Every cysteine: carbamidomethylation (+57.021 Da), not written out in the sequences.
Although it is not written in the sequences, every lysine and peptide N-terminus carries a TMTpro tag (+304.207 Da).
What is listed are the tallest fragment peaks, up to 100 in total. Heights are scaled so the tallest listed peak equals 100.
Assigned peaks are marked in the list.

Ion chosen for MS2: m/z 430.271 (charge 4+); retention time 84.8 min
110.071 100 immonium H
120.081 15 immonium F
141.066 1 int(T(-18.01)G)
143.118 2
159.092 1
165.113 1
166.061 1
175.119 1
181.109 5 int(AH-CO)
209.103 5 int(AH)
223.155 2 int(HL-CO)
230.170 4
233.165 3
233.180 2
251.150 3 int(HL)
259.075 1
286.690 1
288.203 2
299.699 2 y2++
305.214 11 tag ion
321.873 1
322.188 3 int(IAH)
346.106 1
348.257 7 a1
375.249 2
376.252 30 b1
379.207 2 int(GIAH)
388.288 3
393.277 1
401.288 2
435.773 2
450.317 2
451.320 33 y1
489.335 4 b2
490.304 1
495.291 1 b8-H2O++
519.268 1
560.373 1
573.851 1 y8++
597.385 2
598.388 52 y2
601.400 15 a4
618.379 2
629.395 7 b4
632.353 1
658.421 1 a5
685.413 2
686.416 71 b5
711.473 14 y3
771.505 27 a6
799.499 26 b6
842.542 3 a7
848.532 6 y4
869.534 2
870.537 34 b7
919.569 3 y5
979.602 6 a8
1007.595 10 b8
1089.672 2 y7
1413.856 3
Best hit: ALT(-18.01)GGIAHLFK
Probability: 90%
Molecular formula: C69[13C]14H134N16[15N]4O18
Share of listed intensity explained: 91%
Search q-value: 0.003
Organism: Rattus norvegicus
Residues the ladder does not order: none

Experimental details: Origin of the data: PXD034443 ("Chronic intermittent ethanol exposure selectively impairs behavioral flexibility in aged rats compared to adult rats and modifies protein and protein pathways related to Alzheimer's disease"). Sample: Rattus norvegicus. Recorded for this sample: material: hippocampus; time: young adult (8 weeks old at start); tmt mix: ethanol gavage and water gavage rats; fraction: 1. The proteins had been digested by trypsin. Tandem mass spectra were obtained on Q Exactive HF.